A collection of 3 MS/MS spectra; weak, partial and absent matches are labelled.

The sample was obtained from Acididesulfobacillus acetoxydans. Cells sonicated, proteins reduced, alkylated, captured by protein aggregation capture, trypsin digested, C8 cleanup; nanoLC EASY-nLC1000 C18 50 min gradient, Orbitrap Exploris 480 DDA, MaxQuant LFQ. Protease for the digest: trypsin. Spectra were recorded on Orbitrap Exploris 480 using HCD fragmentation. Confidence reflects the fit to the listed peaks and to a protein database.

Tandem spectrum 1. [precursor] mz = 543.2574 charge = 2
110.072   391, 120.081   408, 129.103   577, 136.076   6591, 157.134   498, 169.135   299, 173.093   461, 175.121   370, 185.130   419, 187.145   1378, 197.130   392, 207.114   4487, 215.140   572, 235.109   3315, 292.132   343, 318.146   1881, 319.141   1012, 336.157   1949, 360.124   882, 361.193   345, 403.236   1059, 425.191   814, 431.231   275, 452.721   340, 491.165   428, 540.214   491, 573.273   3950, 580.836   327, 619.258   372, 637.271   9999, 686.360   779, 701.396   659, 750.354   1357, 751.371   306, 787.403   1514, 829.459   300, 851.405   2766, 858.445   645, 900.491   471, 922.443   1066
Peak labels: 425.191 y3 +MM(ox)K | 540.214 y4 +D | 637.271 y5 +P | 319.141 y5(2+) | 750.354 y6 +L | 851.405 y7 +T | 922.443 y8 +A | 235.109 b2 +YA | 336.157 b3 +T | 129.103 y1-18 | 361.193 y3-64 | 573.273 y5-64 | 619.258 y5-18 | 686.360 y6-64 | 787.403 y7-64 | 858.445 y8-64 | 452.721 y8-18(2+) | 318.146 b3-18 | 431.231 b4-18 | 207.114 a2 | 173.093 int. AT | 187.145 int. TL-28 | 197.130 int. TL-18 | 215.140 int. TL | 491.165 int. PDMM(ox) | 136.076 imm(Y)
Rank 1: YATLPDMM(ox)K (uncertain); or YATLPDM(ox)MK (uncertain)

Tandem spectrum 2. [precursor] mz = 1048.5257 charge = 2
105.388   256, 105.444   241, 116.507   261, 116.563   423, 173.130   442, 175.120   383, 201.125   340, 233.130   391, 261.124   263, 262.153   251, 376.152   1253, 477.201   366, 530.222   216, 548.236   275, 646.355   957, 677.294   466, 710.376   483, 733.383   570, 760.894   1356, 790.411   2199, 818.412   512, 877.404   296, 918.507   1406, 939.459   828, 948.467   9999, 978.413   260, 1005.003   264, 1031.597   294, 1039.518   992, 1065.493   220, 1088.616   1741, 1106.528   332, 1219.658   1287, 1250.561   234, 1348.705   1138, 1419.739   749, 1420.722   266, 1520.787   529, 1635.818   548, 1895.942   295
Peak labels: 175.120 y1 +R | 262.153 y2 +S | 646.355 y6 | 733.383 y7 +S | 790.411 y8 +G | 918.507 y9 +K | 1031.597 y10 +L | 1088.616 y11 +G | 1219.658 y12 +M | 1348.705 y13 +E | 1419.739 y14 +A | 710.376 y14(2+) | 1520.787 y15 +T | 760.894 y15(2+) | 1635.818 y16 +D | 818.412 y16(2+) | 1895.942 y18 +PY | 948.467 y18(2+) | 1005.003 y19(2+) +L | 201.125 b2 +SL | 877.404 b8 | 939.459 y18-18(2+) | 173.130 a2 | 1039.518 p-18(2+) | 233.130 int. PY-28 | 261.124 int. PY | 376.152 int. PYD | 477.201 int. PYDT | 548.236 int. PYDTA
Rank 1: SLPYDTAEMGLKGSPTSVSR (secure)

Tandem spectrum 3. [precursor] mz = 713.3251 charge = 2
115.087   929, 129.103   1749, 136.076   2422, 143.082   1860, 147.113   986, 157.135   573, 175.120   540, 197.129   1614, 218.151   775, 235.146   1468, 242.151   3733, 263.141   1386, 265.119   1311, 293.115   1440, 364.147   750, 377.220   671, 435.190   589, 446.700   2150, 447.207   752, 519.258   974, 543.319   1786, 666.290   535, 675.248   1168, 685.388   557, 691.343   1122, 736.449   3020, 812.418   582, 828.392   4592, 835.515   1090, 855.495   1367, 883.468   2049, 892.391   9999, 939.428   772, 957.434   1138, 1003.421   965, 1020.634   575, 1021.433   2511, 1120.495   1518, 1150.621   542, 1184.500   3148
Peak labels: 147.113 y1 +K | 218.151 y2 +A | 519.258 y4 +WD | 666.290 y5 +M(ox) | 892.391 y7 +PE | 446.700 y7(2+) | 1021.433 y8 +E | 1184.500 y9 +Y | 143.082 b2 +AA | 242.151 b3 +V | 129.103 y1-18 | 828.392 y7-64 | 957.434 y8-64 | 1003.421 y8-18 | 1120.495 y9-64 | 115.087 a2 | 235.146 int. VY-28 | 263.141 int. VY | 265.119 int. YE-28 | 293.115 int. YE | 675.248 int. PEM(ox)WD | 136.076 imm(Y)
Rank 1: AAVYEPEM(ox)WDAK (secure)